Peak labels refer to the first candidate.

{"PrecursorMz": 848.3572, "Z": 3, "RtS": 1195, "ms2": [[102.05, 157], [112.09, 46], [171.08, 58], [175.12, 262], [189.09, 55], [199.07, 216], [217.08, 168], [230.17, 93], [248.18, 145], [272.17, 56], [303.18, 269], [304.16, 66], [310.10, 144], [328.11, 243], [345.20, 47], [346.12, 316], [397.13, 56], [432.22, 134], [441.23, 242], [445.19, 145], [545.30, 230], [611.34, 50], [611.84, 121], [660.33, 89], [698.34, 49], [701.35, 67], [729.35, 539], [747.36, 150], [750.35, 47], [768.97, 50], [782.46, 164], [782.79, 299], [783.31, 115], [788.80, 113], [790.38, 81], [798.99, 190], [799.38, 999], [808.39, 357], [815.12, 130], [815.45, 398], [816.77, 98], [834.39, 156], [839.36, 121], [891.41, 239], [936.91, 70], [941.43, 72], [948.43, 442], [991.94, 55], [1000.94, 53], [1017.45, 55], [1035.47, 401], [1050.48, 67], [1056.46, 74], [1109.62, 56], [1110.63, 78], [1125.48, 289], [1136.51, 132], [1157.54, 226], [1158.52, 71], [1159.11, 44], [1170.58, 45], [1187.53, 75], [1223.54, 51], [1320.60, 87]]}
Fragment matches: 102.05 -> a1 | 112.09 -> imm R-NH3 | 175.12 -> y1 | 189.09 -> a2 | 199.07 -> b2-H2O | 217.08 -> b2 | 303.18 -> y2 | 328.11 -> b3-H2O | 346.12 -> b3 | 432.22 -> y3 | 445.19 -> b4 | 545.30 -> y4 | 660.33 -> y5 | 701.35 -> a6 | 729.35 -> b6 | 747.36 -> y6 | 808.39 -> b7-H2O | 834.39 -> y7 | 891.41 -> y8 | 936.91 -> y18-H3PO4^2 | 941.43 -> b8 | 948.43 -> y9 | 1000.94 -> y19-H3PO4^2 | 1017.45 -> y10-H2O | 1035.47 -> y10 | 1050.48 -> y20-H3PO4^2 | 1056.46 -> b9 | 1125.48 -> b10-H3PO4 | 1136.51 -> y11 | 1158.52 -> y22-H3PO4^2 | 1223.54 -> y12 | 1320.60 -> y13
Sequence: [Acetyl]-SSEVQRPDDS[Phospho]PSTSGGSSDIEQR
Reliability: 99%
Elemental formula: C96H156N31O48P | Monoisotopic mass: 2542.0457 Da | Matched intensity: 56% | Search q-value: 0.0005 | Source protein: E2 ubiquitin-conjugating enzyme (ube2e2, Q6DG68) | Residues: 2-24 | Stretches of unproven order: S1-S2, Q5-R6, P7-D8

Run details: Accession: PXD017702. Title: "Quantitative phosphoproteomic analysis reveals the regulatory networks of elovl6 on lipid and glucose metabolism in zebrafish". Sample organism: Danio rerio. Conditions of this sample: material: liver; extract: IMAC phosphopeptide enrichment; tmt mix: wild type and elovl6 knockout livers. The digestion used trypsin. Acquisition details: instrument Q Exactive Plus, fragmentation HCD.